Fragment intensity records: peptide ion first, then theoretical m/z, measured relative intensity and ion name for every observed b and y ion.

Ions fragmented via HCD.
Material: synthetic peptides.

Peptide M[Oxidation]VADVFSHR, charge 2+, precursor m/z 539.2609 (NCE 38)
picco 175.119: 56 <y1>
picco 247.111: 27 <b2>
picco 273.643: 1 <y4^2>
picco 312.178: 14 <y2>
picco 318.148: 16 <b3>
picco 323.177: 2 <y5^2>
picco 380.690: 1 <y6^2>
picco 399.210: 22 <y3>
picco 416.209: 2 <y7^2>
picco 433.175: 9 <b4>
picco 546.278: 48 <y4>
picco 645.347: 68 <y5>
picco 760.374: 50 <y6>
picco 831.411: 100 <y7>
picco 930.479: 15 <y8>

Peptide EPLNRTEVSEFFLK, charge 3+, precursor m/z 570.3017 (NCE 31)
picco 147.113: 22 <y1>
picco 260.197: 18 <y2>
picco 277.670: 1 <y4^2>
picco 340.187: 1 <b3>
picco 356.193: 2 <b6^2>
picco 385.708: 3 <y6^2>
picco 407.265: 15 <y3>
picco 554.334: 31 <y4>
picco 628.338: 16 <y10^2>
picco 683.376: 19 <y5>
picco 685.359: 53 <y11^2>
picco 711.378: 2 <b6>
picco 741.901: 29 <y12^2>
picco 770.408: 100 <y6>
picco 790.428: 3 <y13^2>
picco 869.477: 30 <y7>
picco 998.519: 6 <y8>
picco 1026.521: 2 <b9>
picco 1099.567: 2 <y9>

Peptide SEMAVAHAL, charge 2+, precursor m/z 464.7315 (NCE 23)
picco 132.102: 9 <y1>
picco 203.139: 5 <y2>
picco 217.082: 92 <b2>
picco 291.174: 1 <y6^2>
picco 340.198: 12 <y3>
picco 348.122: 19 <b3>
picco 356.694: 21 <y7^2>
picco 363.666: 1 <b7^2>
picco 399.184: 1 <b8^2>
picco 411.235: 26 <y4>
picco 419.159: 13 <b4>
picco 421.215: 1 <y8^2>
picco 510.303: 28 <y5>
picco 518.228: 3 <b5>
picco 581.341: 56 <y6>
picco 589.265: 1 <b6>
picco 712.381: 100 <y7>
picco 726.324: 1 <b7>
picco 797.361: 2 <b8>
picco 841.424: 1 <y8>

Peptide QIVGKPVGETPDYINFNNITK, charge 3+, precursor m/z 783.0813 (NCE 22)
picco 147.113: 6 <y1>
picco 242.150: 29 <b2>
picco 248.160: 11 <y2>
picco 341.218: 20 <b3>
picco 361.245: 2 <y3>
picco 398.240: 3 <b4>
picco 425.725: 1 <y7^2>
picco 454.764: 1 <b9^2>
picco 475.287: 4 <y4>
picco 482.267: 6 <y8^2>
picco 505.287: 8 <b10^2>
picco 526.335: 3 <b5>
picco 563.798: 4 <y9^2>
picco 589.330: 10 <y5>
picco 611.327: 8 <b12^2>
picco 669.838: 100 <y11^2>
picco 692.859: 18 <b13^2>
picco 720.362: 15 <y12^2>
picco 722.456: 4 <b7>
picco 736.399: 16 <y6>
picco 749.401: 8 <b14^2>
picco 779.477: 1 <b8>
picco 806.422: 3 <b15^2>
picco 850.442: 53 <y7>
picco 879.957: 3 <b16^2>
picco 908.520: 15 <b9>
picco 911.455: 5 <y16^2>
picco 963.526: 20 <y8>
picco 975.502: 3 <y17^2>
picco 994.000: 1 <b18^2>
picco 1004.013: 21 <y18^2>
picco 1009.568: 46 <b10>
picco 1050.542: 2 <b19^2>
picco 1053.547: 18 <y19^2>
picco 1110.089: 2 <y20^2>
picco 1126.589: 6 <y9>
picco 1221.647: 6 <b12>
picco 1241.616: 4 <y10>
picco 1338.669: 18 <y11>
picco 1384.711: 4 <b13>

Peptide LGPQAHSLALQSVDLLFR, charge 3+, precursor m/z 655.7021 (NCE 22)
picco 171.113: 5 <b2>
picco 175.119: 8 <y1>
picco 268.166: 1 <b3>
picco 274.681: 1 <y4^2>
picco 322.187: 24 <y2>
picco 332.195: 1 <y5^2>
picco 346.180: 1 <b7^2>
picco 381.729: 4 <y6^2>
picco 396.224: 2 <b4>
picco 402.722: 6 <b8^2>
picco 425.245: 7 <y7^2>
picco 435.271: 21 <y3>
picco 438.240: 39 <b9^2>
picco 467.261: 2 <b5>
picco 489.274: 29 <y8^2>
picco 494.782: 43 <b10^2>
picco 545.816: 17 <y9^2>
picco 548.355: 17 <y4>
picco 558.812: 100 <b11^2>
picco 581.335: 3 <y10^2>
picco 602.328: 42 <b12^2>
picco 604.320: 4 <b6>
picco 637.877: 6 <y11^2>
picco 651.862: 12 <b13^2>
picco 663.382: 76 <y5>
picco 681.393: 1 <y12^2>
picco 691.352: 2 <b7>
picco 709.375: 18 <b14^2>
picco 749.922: 1 <y13^2>
picco 762.451: 30 <y6>
picco 765.917: 8 <b15^2>
picco 785.441: 2 <y14^2>
picco 804.436: 6 <b8>
picco 822.459: 5 <b16^2>
picco 849.470: 72 <y15^2>
picco 849.483: 72 <y7>
picco 875.473: 25 <b9>
picco 895.994: 1 <b17^2>
picco 897.997: 5 <y16^2>
picco 926.507: 5 <y17^2>
picco 977.541: 23 <y8>
picco 988.557: 21 <b10>
picco 1090.625: 3 <y9>
picco 1116.616: 4 <b11>
picco 1161.663: 2 <y10>
picco 1203.648: 1 <b12>

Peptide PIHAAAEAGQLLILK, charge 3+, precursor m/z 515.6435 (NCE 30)
picco 147.113: 73 <y1>
picco 187.144: 10 <y3^2>
picco 210.124: 10 <b4^2>
picco 211.144: 45 <b2>
picco 245.642: 24 <b5^2>
picco 260.197: 63 <y2>
picco 281.161: 39 <b6^2>
picco 345.682: 87 <b7^2>
picco 348.203: 21 <b3>
picco 373.281: 43 <y3>
picco 381.201: 68 <b8^2>
picco 392.768: 8 <y7^2>
picco 409.711: 12 <b9^2>
picco 419.240: 28 <b4>
picco 473.741: 34 <b10^2>
picco 486.365: 62 <y4>
picco 490.277: 50 <b5>
picco 530.283: 13 <b11^2>
picco 561.314: 68 <b6>
picco 586.825: 19 <b12^2>
picco 599.449: 89 <y5>
picco 690.357: 100 <b7>
picco 727.508: 28 <y6>
picco 761.394: 34 <b8>
picco 784.529: 87 <y7>
picco 818.416: 22 <b9>
picco 855.566: 45 <y8>
picco 946.474: 19 <b10>

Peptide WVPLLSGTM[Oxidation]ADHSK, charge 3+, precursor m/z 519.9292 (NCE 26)
picco 147.113: 1 <y1>
picco 234.145: 1 <y2>
picco 286.155: 17 <b2>
picco 371.204: 4 <y3>
picco 475.206: 2 <y9^2>
picco 531.748: 11 <y10^2>
picco 557.268: 4 <y5>
picco 588.290: 6 <y11^2>
picco 636.816: 100 <y12^2>
picco 686.350: 3 <y13^2>
picco 704.303: 1 <y6>
picco 862.372: 6 <y8>
picco 949.404: 14 <y9>
picco 1062.488: 10 <y10>

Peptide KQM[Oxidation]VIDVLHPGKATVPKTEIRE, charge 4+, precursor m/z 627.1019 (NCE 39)
picco 148.060: 20 <y1>
picco 257.161: 8 <b2>
picco 304.162: 20 <y2>
picco 388.219: 7 <y6^2>
picco 404.196: 3 <b3>
picco 417.246: 35 <y3>
picco 436.745: 26 <y7^2>
picco 503.265: 8 <b4>
picco 540.797: 3 <b9^2>
picco 546.288: 11 <y4>
picco 572.322: 3 <y10^2>
picco 616.349: 7 <b5>
picco 647.336: 63 <y5>
picco 664.880: 4 <y12^2>
picco 668.381: 3 <y18^3>
picco 713.407: 22 <y13^2>
picco 731.376: 13 <b6>
picco 775.431: 28 <y6>
picco 781.936: 5 <y14^2>
picco 830.444: 10 <b7>
picco 872.484: 100 <y7>
picco 943.528: 11 <b8>
picco 945.526: 4 <y17^2>
picco 971.552: 9 <y8>
picco 1072.600: 9 <y9>
picco 1080.587: 4 <b9>
picco 1143.637: 10 <y10>
picco 1425.806: 4 <y13>